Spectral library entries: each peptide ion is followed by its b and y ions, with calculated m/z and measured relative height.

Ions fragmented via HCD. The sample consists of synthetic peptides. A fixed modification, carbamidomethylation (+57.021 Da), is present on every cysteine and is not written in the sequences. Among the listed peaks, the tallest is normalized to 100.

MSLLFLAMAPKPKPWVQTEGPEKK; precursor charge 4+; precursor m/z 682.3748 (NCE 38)
147.113/69 y1
219.080/95 b2
251.155/17 y4++
275.208/50 y2
332.164/43 b3
501.303/26 y4
558.325/90 y5
649.841/47 y11++
712.394/18 y19+++
762.414/85 y13++
788.415/54 y7
826.462/28 y14++
874.988/100 y15++
910.507/58 y16++
916.473/36 y8
976.027/47 y17++
1011.546/94 y18++
1015.542/28 y9
1068.088/38 y19++
1141.622/24 y20++
1298.674/88 y11
1300.716/33 b12
1523.822/52 y13

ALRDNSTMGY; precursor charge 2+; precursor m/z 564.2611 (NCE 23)
182.081/45 y1
185.128/2 b2
239.103/81 y2
341.230/2 b3
370.143/19 y3
379.693/3 b7++
445.213/5 b8++
471.191/2 y4
473.724/9 b9++
570.299/3 b5
657.331/7 b6
758.379/47 b7
889.420/100 b8
943.394/5 y8
946.441/51 b9

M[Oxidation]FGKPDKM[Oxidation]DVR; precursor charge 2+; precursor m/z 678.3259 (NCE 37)
175.119/12 y1
274.187/100 y2
295.111/24 b2
352.133/12 b3
664.345/13 y5
876.424/40 y7
1061.541/6 y9

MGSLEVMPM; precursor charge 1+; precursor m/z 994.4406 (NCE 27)
150.058/1 y1
189.069/1 b2
247.111/57 y2
276.101/10 b3
378.152/34 y3
389.185/10 b4
518.228/53 b5
606.263/1 y5
617.296/100 b6
748.337/47 b7
845.390/2 b8